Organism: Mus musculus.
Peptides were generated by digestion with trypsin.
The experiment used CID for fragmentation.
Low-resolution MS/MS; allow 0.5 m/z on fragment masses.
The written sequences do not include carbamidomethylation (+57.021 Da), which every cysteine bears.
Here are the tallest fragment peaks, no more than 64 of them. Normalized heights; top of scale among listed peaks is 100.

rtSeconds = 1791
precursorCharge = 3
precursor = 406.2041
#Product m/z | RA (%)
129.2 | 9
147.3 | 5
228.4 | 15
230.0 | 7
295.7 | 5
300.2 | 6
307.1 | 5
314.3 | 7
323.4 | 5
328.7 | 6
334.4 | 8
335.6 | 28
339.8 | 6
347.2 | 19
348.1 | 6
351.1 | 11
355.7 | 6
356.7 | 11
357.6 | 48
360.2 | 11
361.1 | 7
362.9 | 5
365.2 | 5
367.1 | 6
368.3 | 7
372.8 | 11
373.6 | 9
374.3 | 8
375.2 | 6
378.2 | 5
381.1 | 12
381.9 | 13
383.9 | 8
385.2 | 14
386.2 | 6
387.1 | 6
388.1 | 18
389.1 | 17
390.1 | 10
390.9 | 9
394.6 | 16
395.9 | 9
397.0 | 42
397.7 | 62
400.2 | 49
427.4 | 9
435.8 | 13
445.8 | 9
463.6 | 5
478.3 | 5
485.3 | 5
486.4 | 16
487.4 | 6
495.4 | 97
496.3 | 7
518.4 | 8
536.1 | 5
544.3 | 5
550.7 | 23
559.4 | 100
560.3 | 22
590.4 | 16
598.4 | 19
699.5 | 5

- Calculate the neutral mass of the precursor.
  (m/z − 1.00728) × 3 = 1215.590 Da.

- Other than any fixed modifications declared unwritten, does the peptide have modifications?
  Yes, it carries phosphorylation on Y7.

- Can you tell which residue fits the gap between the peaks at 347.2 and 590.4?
  The match is tyrosine (Y) with phosphorylation: gap 243.2, residue mass 243.0.

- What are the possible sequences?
  VKVGNEY(+79.97)VTK
Probability correct: 99%

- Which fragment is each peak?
  559.4 [y9^2] | 495.4 [y8^2] | 347.2 [y3] | 590.4 [y4] | 228.4 [b2] | 435.8 [b7^2] | 360.2 [y5^2] | 129.2 [y1-H2O] | 445.8 [y7^2] | 314.3 [b6^2] | 485.3 [b8^2] | 536.1 [b9^2] | 147.3 [y1]